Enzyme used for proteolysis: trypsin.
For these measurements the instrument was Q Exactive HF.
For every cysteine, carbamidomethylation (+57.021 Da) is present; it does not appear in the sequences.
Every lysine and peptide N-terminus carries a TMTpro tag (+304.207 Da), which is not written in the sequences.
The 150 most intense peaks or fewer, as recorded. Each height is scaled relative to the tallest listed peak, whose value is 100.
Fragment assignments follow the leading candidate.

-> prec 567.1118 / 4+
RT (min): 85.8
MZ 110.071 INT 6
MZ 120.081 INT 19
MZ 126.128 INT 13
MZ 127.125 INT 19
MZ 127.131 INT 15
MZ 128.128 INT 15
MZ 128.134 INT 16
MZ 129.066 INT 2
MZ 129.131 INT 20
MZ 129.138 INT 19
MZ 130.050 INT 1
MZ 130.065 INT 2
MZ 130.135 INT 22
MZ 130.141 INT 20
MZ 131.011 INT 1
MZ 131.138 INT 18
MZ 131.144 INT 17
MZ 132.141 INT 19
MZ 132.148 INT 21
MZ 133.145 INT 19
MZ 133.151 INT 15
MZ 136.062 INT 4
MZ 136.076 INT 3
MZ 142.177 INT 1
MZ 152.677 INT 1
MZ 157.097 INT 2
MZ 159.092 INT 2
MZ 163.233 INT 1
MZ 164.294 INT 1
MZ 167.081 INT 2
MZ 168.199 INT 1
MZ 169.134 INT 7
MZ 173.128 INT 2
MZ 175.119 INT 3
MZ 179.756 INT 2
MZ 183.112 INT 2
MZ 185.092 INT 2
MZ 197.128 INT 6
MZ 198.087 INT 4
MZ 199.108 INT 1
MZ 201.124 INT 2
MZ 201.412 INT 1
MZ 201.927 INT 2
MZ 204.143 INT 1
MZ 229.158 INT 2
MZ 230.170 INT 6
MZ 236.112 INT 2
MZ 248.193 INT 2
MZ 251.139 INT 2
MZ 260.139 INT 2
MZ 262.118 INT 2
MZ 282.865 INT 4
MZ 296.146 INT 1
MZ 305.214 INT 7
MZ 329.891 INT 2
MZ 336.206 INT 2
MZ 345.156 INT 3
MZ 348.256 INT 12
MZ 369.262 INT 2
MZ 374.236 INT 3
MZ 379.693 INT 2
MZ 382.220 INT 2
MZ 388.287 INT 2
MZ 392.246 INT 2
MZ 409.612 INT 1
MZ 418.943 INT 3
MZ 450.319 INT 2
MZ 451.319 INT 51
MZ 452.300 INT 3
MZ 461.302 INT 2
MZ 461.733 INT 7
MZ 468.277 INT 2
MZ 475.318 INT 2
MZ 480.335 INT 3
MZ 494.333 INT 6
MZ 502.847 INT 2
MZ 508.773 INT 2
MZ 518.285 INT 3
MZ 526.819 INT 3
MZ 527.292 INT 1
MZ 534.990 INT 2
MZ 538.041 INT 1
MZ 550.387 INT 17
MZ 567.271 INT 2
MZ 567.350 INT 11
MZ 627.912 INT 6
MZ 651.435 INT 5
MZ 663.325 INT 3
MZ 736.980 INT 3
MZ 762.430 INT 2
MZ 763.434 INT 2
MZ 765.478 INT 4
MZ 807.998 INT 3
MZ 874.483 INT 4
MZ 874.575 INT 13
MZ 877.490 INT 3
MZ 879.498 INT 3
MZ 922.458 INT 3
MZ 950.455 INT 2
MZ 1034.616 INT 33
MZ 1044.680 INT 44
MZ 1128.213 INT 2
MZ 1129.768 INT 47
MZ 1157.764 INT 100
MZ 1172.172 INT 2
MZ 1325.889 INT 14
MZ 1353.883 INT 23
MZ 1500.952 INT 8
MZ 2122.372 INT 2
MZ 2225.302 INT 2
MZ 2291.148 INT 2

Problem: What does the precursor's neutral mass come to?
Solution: 2264.418 Da, found by subtracting 1.00728 from the m/z and multiplying the difference by 4.

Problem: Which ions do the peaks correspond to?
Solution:
| m/z | ion |
|---|---|
| 110.071 | immonium H |
| 120.081 | immonium F |
| 126.128 | reporter ion |
| 127.125 | reporter ion |
| 127.131 | reporter ion |
| 128.128 | reporter ion |
| 128.134 | reporter ion |
| 129.131 | reporter ion |
| 129.138 | reporter ion |
| 130.135 | reporter ion |
| 130.141 | reporter ion |
| 131.138 | reporter ion |
| 131.144 | reporter ion |
| 132.141 | reporter ion |
| 132.148 | reporter ion |
| 133.145 | reporter ion |
| 133.151 | reporter ion |
| 169.134 | internal PV-CO |
| 173.128 | internal TV-CO |
| 183.112 | internal TV-H2O |
| 197.128 | internal PV |
| 201.124 | internal TV |
| 262.118 | internal FN |
| 305.214 | tag ion |
| 329.891 | b3+++ |
| 369.262 | b1++ |
| 374.236 | y4-H2O++ |
| 418.943 | b6+++ |
| 451.319 | y1 |
| 494.333 | b3++ |
| 550.387 | y2 |
| 627.912 | b6++ |
| 651.435 | y3 |
| 765.478 | y4 |
| 807.998 | b9++ |
| 874.575 | b2 |
| 1044.680 | b4 |
| 1129.768 | a5 |
| 1157.764 | b5 |
| 1325.889 | a7 |
| 1353.883 | b7 |
| 1500.952 | b8 |

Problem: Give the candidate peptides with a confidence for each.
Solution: KHLGLPVFNTVK 0.99

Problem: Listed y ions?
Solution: y1, y2, y3 and y4.